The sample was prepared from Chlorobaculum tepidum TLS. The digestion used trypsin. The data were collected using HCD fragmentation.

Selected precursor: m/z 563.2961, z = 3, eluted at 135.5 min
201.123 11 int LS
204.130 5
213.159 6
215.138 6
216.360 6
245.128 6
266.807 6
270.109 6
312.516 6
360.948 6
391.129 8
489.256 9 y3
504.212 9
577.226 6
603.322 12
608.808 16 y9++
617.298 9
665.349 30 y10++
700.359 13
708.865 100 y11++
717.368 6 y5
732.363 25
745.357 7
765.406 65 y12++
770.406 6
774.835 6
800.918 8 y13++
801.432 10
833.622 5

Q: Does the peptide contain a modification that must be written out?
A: Negative.

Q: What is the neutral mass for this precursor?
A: 1686.866 Da, found by subtracting 1.00728 from the m/z and multiplying the difference by 3.

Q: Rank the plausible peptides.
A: SALSILRDDEVWQR
Reliability: 99%